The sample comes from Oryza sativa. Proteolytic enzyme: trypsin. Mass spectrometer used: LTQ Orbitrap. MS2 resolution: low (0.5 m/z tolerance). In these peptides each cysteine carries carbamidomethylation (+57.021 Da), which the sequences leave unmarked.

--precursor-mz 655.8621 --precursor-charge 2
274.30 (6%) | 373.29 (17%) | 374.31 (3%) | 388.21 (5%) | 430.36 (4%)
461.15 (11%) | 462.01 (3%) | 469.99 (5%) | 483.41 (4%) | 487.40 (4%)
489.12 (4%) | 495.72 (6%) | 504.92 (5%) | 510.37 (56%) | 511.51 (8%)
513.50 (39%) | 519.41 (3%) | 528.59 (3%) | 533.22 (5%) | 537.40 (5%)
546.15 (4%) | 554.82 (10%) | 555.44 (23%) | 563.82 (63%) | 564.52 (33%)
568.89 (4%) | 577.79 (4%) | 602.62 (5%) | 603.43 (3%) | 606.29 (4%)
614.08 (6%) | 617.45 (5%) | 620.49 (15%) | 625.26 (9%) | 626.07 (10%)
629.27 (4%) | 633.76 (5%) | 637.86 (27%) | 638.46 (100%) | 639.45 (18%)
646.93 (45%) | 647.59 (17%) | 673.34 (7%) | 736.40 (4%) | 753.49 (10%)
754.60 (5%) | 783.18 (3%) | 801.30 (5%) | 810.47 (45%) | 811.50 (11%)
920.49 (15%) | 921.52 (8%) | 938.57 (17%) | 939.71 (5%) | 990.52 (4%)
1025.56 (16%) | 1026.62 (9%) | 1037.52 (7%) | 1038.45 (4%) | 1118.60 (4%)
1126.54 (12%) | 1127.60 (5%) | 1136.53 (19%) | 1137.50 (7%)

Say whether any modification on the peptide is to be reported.
No.

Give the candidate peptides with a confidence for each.
  ALTSQGDKHVVR (prob. 99%)

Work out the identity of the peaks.
274.30 y2 +VR, 510.37 y4 +HV, 638.46 y5 +K, 753.49 y6 +D, 810.47 y7 +G, 938.57 y8 +Q, 1025.56 y9 +S, 513.50 y9^2, 1126.54 y10 +T, 563.82 y10^2, 673.34 b7, 1037.52 b10 +KHV, 1136.53 b11 +V, 736.40 y6-NH3, 554.82 y10-H2O^2, 483.41 b5-H2O, 920.49 b9-H2O, 1118.60 b11-H2O, 373.29 b4 or y3, 620.49 y5-H2O or y11^2, 646.93 precursor-H2O^2, 511.51 y4 iso1, 639.45 y5 iso1, 754.60 y6 iso1, 811.50 y7 iso1, 939.71 y8 iso1, 1026.62 y9 iso1, 1038.45 b10 iso1, 1127.60 y10 iso1, 1137.50 b11 iso1

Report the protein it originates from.
DNA-directed RNA polymerase subunit (OsJ_05410, B9F2S6), residues 555 to 566.

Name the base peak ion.
Assignment for m/z 638.46: y5, i.e. the last 5 residues (KHVVR), charge 1+.

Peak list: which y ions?
y2, y4, y5, y6, y7, y8, y9 and y10.

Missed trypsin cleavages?
Missed sites: 1, after K8.